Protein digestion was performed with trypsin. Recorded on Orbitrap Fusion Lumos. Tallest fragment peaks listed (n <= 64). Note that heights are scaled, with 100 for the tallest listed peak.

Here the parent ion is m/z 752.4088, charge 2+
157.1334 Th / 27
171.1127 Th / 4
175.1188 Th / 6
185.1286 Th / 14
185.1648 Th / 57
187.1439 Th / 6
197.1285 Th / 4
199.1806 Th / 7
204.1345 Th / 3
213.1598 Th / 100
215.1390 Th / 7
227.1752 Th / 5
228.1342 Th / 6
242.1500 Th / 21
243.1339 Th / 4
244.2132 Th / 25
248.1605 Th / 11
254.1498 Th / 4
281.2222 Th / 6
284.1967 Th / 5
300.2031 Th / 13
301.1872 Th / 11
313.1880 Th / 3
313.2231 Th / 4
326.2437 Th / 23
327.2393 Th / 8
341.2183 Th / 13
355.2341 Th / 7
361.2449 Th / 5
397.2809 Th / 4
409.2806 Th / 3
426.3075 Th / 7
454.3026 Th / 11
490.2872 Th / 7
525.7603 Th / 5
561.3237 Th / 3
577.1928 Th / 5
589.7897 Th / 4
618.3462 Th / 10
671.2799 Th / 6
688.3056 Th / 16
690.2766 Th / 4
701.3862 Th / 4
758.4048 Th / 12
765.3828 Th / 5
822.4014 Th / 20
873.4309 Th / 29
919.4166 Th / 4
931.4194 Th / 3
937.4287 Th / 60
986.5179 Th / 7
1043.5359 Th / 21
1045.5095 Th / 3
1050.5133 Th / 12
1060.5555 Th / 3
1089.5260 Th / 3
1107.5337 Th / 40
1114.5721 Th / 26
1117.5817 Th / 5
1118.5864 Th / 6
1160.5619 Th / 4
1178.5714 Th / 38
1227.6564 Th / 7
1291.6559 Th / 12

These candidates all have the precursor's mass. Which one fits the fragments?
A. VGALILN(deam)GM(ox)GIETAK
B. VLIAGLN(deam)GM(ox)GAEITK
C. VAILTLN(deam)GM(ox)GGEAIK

Option B: VLIAGLN(deam)GM(ox)GAEITK. Count of matched b and y ions: 10 for A, 18 for B and 4 for C.

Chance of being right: 0.99
Fragment assignments: 157.13 -> int. IA-CO, 171.11 -> int. GL, 185.13 -> int. IA, 185.16 -> a2, 187.14 -> int. IT-CO, 197.13 -> int. IT-H2O, 199.18 -> int. LI-CO, 213.16 -> b2, 215.14 -> int. IT, 227.18 -> int. LI, 242.15 -> int. IAG, 243.13 -> int. EI, 248.16 -> y2, 326.24 -> b3, 355.23 -> int. LIAG, 361.24 -> y3, 397.28 -> b4, 426.31 -> a5, 454.30 -> b5, 490.29 -> y4, 525.76 -> y10++, 561.32 -> y5, 589.79 -> y12++, 618.35 -> y6, 701.39 -> y7-CH4SO, 758.40 -> y8-CH4SO, 765.38 -> y7, 822.40 -> y8, 873.43 -> y9-CH4SO, 919.42 -> y9-H2O, 937.43 -> y9, 986.52 -> y10-CH4SO, 1043.54 -> y11-CH4SO, 1050.51 -> y10, 1089.53 -> y11-H2O, 1107.53 -> y11, 1114.57 -> y12-CH4SO, 1160.56 -> y12-H2O, 1178.57 -> y12, 1227.66 -> y13-CH4SO, 1291.66 -> y13